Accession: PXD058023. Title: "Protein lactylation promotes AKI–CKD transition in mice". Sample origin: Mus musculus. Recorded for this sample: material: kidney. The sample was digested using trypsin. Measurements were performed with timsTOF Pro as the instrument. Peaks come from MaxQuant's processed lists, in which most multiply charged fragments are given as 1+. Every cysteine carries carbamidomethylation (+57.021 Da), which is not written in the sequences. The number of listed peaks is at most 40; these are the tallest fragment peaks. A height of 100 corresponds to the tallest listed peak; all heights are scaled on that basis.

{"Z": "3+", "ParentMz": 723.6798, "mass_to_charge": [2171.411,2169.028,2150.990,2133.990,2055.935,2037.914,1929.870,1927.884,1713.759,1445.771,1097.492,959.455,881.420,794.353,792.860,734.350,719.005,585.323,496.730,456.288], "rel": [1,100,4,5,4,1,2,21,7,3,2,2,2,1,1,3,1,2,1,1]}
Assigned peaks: 2169.028 = precursor, 1927.884 = y(15), 1713.759 = y(14), 2055.935 = y(16), 734.350 = y(6), 1097.492 = y(9), 585.323 = b(4), 959.455 = b(7), 881.420 = y(7), 496.730 = y(8)-H2O(2+), 456.288 = b(3), 2037.914 = y(16)-H2O, 792.860 = y(13)(2+)
Likeliest peptide: LQK(hib)EMQDLSEFCSDKPK - fairly confident
PTMs: hydroxyisobutyrylation on K3; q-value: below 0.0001; Protein match: PAT complex subunit CCDC47 (Ccdc47, Q9D024); Location: 272-288; Measured neutral mass: 2168.018 Da